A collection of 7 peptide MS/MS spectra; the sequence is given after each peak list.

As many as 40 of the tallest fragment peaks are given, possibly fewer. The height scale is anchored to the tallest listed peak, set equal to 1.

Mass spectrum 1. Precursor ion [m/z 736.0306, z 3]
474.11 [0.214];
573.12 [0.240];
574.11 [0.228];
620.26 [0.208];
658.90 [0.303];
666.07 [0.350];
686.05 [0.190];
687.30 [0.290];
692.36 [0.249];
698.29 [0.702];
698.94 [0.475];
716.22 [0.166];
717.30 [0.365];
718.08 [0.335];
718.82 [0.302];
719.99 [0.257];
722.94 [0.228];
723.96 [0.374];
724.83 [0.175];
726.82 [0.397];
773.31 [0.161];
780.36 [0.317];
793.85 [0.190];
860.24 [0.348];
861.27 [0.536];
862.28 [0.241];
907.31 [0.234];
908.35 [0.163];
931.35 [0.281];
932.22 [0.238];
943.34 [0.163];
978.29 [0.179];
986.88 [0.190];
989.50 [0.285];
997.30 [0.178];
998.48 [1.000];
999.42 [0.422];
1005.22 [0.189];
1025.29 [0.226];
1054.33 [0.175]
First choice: VSHLQENVFFDGVNGELSSK
ID confidence: 90%
Mods: none; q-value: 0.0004; Neutral mass: 2205.070 Da
What each peak is:
474.11 [0.214] (?);
573.12 [0.240] (?);
574.11 [0.228] (?);
620.26 [0.208] (y6);
658.90 [0.303] (b11++);
666.07 [0.350] (?);
686.05 [0.190] (?);
687.30 [0.290] (b12++);
692.36 [0.249] (?);
698.29 [0.702] (?);
698.94 [0.475] (?);
716.22 [0.166] (?);
717.30 [0.365] (?);
718.08 [0.335] (?);
718.82 [0.302] (?);
719.99 [0.257] (?);
722.94 [0.228] (?);
723.96 [0.374] (?);
724.83 [0.175] (?);
726.82 [0.397] (?);
773.31 [0.161] (?);
780.36 [0.317] (?);
793.85 [0.190] (b14++);
860.24 [0.348] (?);
861.27 [0.536] (?);
862.28 [0.241] (?);
907.31 [0.234] (b8);
908.35 [0.163] (b8 isotope);
931.35 [0.281] (?);
932.22 [0.238] (?);
943.34 [0.163] (b17++);
978.29 [0.179] (?);
986.88 [0.190] (b18++);
989.50 [0.285] (?);
997.30 [0.178] (?);
998.48 [1.000] (?);
999.42 [0.422] (?);
1005.22 [0.189] (?);
1025.29 [0.226] (?);
1054.33 [0.175] (y19++ or b9)

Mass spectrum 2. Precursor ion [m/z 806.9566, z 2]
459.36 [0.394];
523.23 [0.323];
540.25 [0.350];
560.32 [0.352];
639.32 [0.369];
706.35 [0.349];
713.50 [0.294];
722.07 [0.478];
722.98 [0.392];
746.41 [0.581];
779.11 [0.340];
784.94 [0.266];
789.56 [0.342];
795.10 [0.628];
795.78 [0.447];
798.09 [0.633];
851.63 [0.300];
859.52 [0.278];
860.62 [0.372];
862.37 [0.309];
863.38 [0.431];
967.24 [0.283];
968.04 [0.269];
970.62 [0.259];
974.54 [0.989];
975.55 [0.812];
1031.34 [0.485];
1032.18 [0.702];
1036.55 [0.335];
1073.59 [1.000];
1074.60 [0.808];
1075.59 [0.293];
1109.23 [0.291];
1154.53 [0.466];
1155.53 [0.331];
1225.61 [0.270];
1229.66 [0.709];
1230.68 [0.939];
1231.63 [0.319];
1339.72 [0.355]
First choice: AVNVGVVDLWTAIQK
ID confidence: 99%
Mods: none; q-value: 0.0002; Neutral mass: 1611.899 Da
What each peak is:
459.36 [0.394] (y4);
523.23 [0.323] (b6-NH3);
540.25 [0.350] (b6);
560.32 [0.352] (y5);
639.32 [0.369] (b7);
706.35 [0.349] (?);
713.50 [0.294] (?);
722.07 [0.478] (y13++);
722.98 [0.392] (?);
746.41 [0.581] (y6);
779.11 [0.340] (?);
784.94 [0.266] (?);
789.56 [0.342] (?);
795.10 [0.628] (?);
795.78 [0.447] (?);
798.09 [0.633] (p-H2O++);
851.63 [0.300] (?);
859.52 [0.278] (y7);
860.62 [0.372] (?);
862.37 [0.309] (?);
863.38 [0.431] (?);
967.24 [0.283] (?);
968.04 [0.269] (?);
970.62 [0.259] (?);
974.54 [0.989] (y8);
975.55 [0.812] (?);
1031.34 [0.485] (?);
1032.18 [0.702] (?);
1036.55 [0.335] (?);
1073.59 [1.000] (y9);
1074.60 [0.808] (y9 isotope);
1075.59 [0.293] (?);
1109.23 [0.291] (?);
1154.53 [0.466] (b11);
1155.53 [0.331] (b11 isotope);
1225.61 [0.270] (b12);
1229.66 [0.709] (y11);
1230.68 [0.939] (?);
1231.63 [0.319] (?);
1339.72 [0.355] (?)

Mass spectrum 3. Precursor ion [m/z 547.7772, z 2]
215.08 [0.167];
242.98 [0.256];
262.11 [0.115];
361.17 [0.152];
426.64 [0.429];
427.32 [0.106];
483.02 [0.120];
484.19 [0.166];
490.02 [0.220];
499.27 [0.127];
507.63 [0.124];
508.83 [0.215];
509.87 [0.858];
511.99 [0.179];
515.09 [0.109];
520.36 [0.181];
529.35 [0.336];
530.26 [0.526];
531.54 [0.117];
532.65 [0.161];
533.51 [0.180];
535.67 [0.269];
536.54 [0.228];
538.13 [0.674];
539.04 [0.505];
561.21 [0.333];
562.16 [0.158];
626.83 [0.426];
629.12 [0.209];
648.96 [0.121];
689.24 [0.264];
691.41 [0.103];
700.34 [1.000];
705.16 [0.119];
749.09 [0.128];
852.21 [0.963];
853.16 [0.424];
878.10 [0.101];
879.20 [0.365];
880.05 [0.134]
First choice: LEYQAEVSR
ID confidence: 99%
Mods: none; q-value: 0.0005; Neutral mass: 1093.540 Da
What each peak is:
215.08 [0.167] (a2);
242.98 [0.256] (b2);
262.11 [0.115] (y2);
361.17 [0.152] (y3);
426.64 [0.429] (y7++);
427.32 [0.106] (?);
483.02 [0.120] (?);
484.19 [0.166] (?);
490.02 [0.220] (y4);
499.27 [0.127] (?);
507.63 [0.124] (?);
508.83 [0.215] (?);
509.87 [0.858] (?);
511.99 [0.179] (?);
515.09 [0.109] (?);
520.36 [0.181] (?);
529.35 [0.336] (?);
530.26 [0.526] (?);
531.54 [0.117] (?);
532.65 [0.161] (?);
533.51 [0.180] (?);
535.67 [0.269] (?);
536.54 [0.228] (?);
538.13 [0.674] (?);
539.04 [0.505] (?);
561.21 [0.333] (y5);
562.16 [0.158] (y5 isotope);
626.83 [0.426] (?);
629.12 [0.209] (?);
648.96 [0.121] (?);
689.24 [0.264] (y6);
691.41 [0.103] (?);
700.34 [1.000] (?);
705.16 [0.119] (?);
749.09 [0.128] (?);
852.21 [0.963] (y7);
853.16 [0.424] (y7 isotope);
878.10 [0.101] (?);
879.20 [0.365] (?);
880.05 [0.134] (?)

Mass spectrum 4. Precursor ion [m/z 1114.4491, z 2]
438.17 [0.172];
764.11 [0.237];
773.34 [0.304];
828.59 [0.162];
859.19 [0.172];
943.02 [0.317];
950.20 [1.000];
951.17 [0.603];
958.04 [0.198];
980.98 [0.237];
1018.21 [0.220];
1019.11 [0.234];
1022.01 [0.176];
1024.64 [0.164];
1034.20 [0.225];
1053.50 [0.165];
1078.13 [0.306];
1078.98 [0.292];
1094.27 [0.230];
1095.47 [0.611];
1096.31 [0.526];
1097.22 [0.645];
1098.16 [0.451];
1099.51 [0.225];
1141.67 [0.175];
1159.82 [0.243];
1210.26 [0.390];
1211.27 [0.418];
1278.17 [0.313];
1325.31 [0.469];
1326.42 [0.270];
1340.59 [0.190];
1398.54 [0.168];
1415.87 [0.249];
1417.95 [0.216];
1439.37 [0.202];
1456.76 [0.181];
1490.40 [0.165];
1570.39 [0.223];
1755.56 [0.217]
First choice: AEEDDDDLDLFGEETEEEK
ID confidence: 90%
Mods: none; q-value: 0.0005; Neutral mass: 2226.884 Da
What each peak is:
438.17 [0.172] (?);
764.11 [0.237] (y6);
773.34 [0.304] (?);
828.59 [0.162] (?);
859.19 [0.172] (?);
943.02 [0.317] (?);
950.20 [1.000] (y8);
951.17 [0.603] (y8 isotope);
958.04 [0.198] (?);
980.98 [0.237] (?);
1018.21 [0.220] (b9);
1019.11 [0.234] (?);
1022.01 [0.176] (?);
1024.64 [0.164] (?);
1034.20 [0.225] (?);
1053.50 [0.165] (?);
1078.13 [0.306] (?);
1078.98 [0.292] (?);
1094.27 [0.230] (?);
1095.47 [0.611] (?);
1096.31 [0.526] (?);
1097.22 [0.645] (y9);
1098.16 [0.451] (y9 isotope);
1099.51 [0.225] (?);
1141.67 [0.175] (?);
1159.82 [0.243] (?);
1210.26 [0.390] (y10);
1211.27 [0.418] (?);
1278.17 [0.313] (b11);
1325.31 [0.469] (y11);
1326.42 [0.270] (y11 isotope);
1340.59 [0.190] (?);
1398.54 [0.168] (?);
1415.87 [0.249] (?);
1417.95 [0.216] (?);
1439.37 [0.202] (?);
1456.76 [0.181] (?);
1490.40 [0.165] (?);
1570.39 [0.223] (?);
1755.56 [0.217] (?)

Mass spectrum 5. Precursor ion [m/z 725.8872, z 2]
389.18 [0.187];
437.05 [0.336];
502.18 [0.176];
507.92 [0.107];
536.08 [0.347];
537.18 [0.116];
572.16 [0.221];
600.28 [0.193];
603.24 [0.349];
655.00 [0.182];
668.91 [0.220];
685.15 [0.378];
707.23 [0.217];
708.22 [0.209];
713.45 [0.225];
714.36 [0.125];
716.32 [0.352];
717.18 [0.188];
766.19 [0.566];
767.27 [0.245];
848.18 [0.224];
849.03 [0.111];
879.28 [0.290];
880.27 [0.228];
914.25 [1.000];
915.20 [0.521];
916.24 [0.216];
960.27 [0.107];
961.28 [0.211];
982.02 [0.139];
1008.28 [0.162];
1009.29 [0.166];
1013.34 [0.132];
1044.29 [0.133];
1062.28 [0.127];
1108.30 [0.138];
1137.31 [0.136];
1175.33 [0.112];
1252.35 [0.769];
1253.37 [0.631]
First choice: VVDEEIYTLIEK
ID confidence: 99%
Mods: none; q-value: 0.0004; Neutral mass: 1449.760 Da
What each peak is:
389.18 [0.187] (y3);
437.05 [0.336] (?);
502.18 [0.176] (y4);
507.92 [0.107] (?);
536.08 [0.347] (?);
537.18 [0.116] (?);
572.16 [0.221] (b5);
600.28 [0.193] (?);
603.24 [0.349] (y5);
655.00 [0.182] (?);
668.91 [0.220] (?);
685.15 [0.378] (b6);
707.23 [0.217] (?);
708.22 [0.209] (?);
713.45 [0.225] (?);
714.36 [0.125] (?);
716.32 [0.352] (?);
717.18 [0.188] (?);
766.19 [0.566] (y6);
767.27 [0.245] (y6 isotope);
848.18 [0.224] (b7);
849.03 [0.111] (b7 isotope);
879.28 [0.290] (y7);
880.27 [0.228] (?);
914.25 [1.000] (?);
915.20 [0.521] (?);
916.24 [0.216] (?);
960.27 [0.107] (?);
961.28 [0.211] (?);
982.02 [0.139] (?);
1008.28 [0.162] (y8);
1009.29 [0.166] (?);
1013.34 [0.132] (?);
1044.29 [0.133] (b9-H2O);
1062.28 [0.127] (b9);
1108.30 [0.138] (?);
1137.31 [0.136] (y9);
1175.33 [0.112] (b10);
1252.35 [0.769] (y10);
1253.37 [0.631] (y10 isotope)

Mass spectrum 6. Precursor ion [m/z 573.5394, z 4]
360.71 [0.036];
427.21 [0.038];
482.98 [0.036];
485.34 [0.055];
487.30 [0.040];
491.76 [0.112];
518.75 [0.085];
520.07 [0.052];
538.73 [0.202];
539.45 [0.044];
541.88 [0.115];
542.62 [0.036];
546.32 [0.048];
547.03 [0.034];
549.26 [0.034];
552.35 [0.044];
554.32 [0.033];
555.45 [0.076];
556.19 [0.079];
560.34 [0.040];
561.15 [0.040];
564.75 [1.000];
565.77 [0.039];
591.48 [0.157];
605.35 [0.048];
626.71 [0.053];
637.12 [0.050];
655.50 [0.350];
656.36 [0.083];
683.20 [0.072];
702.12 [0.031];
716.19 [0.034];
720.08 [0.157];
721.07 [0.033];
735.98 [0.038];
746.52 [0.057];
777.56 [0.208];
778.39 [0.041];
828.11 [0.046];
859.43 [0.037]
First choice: QHNADATDEGAVIVEEAPLRR
ID confidence: 90%
Mods: none; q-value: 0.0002; Neutral mass: 2290.128 Da
What each peak is:
360.71 [0.036] (?);
427.21 [0.038] (?);
482.98 [0.036] (?);
485.34 [0.055] (?);
487.30 [0.040] (?);
491.76 [0.112] (b9++);
518.75 [0.085] (y14+++);
520.07 [0.052] (?);
538.73 [0.202] (?);
539.45 [0.044] (?);
541.88 [0.115] (y9++);
542.62 [0.036] (?);
546.32 [0.048] (?);
547.03 [0.034] (?);
549.26 [0.034] (?);
552.35 [0.044] (?);
554.32 [0.033] (?);
555.45 [0.076] (?);
556.19 [0.079] (?);
560.34 [0.040] (?);
561.15 [0.040] (?);
564.75 [1.000] (?);
565.77 [0.039] (?);
591.48 [0.157] (y10++);
605.35 [0.048] (b12++);
626.71 [0.053] (?);
637.12 [0.050] (?);
655.50 [0.350] (y12++);
656.36 [0.083] (?);
683.20 [0.072] (?);
702.12 [0.031] (?);
716.19 [0.034] (?);
720.08 [0.157] (y13++);
721.07 [0.033] (?);
735.98 [0.038] (?);
746.52 [0.057] (?);
777.56 [0.208] (y14++);
778.39 [0.041] (?);
828.11 [0.046] (y15++);
859.43 [0.037] (?)

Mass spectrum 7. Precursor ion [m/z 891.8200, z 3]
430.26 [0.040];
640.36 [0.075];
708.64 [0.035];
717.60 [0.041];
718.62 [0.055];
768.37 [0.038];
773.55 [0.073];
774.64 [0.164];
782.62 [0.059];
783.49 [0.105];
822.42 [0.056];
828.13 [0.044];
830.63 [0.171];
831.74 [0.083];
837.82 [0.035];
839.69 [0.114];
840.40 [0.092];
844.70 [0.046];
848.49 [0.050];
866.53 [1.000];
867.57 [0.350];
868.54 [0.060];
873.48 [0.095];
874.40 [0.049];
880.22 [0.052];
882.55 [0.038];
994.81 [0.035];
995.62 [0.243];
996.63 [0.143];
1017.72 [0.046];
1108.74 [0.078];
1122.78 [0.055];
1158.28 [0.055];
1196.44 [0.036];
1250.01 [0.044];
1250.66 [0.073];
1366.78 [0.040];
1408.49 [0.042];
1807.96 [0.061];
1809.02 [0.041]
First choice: TLHGASSIILNTVEELEPEPIAALR
ID confidence: 90%
Mods: none; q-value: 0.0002; Neutral mass: 2672.438 Da
What each peak is:
430.26 [0.040] (y4);
640.36 [0.075] (y6);
708.64 [0.035] (?);
717.60 [0.041] (?);
718.62 [0.055] (?);
768.37 [0.038] (?);
773.55 [0.073] (?);
774.64 [0.164] (b15-H2O++);
782.62 [0.059] (?);
783.49 [0.105] (b15++);
822.42 [0.056] (?);
828.13 [0.044] (?);
830.63 [0.171] (?);
831.74 [0.083] (?);
837.82 [0.035] (?);
839.69 [0.114] (b16++);
840.40 [0.092] (?);
844.70 [0.046] (?);
848.49 [0.050] (y8-H2O);
866.53 [1.000] (y8);
867.57 [0.350] (y8 isotope);
868.54 [0.060] (?);
873.48 [0.095] (?);
874.40 [0.049] (?);
880.22 [0.052] (?);
882.55 [0.038] (?);
994.81 [0.035] (?);
995.62 [0.243] (y9);
996.63 [0.143] (y9 isotope);
1017.72 [0.046] (b19++);
1108.74 [0.078] (y10);
1122.78 [0.055] (b21++);
1158.28 [0.055] (b22++);
1196.44 [0.036] (?);
1250.01 [0.044] (?);
1250.66 [0.073] (?);
1366.78 [0.040] (y12);
1408.49 [0.042] (?);
1807.96 [0.061] (b17);
1809.02 [0.041] (b17 isotope)

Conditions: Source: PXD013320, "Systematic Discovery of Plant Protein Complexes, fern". The sample material stems from Ceratopteris richardii. The digestion used trypsin. Acquired on Orbitrap Fusion. Fragments were measured at unit resolution, so match them within 0.5 m/z.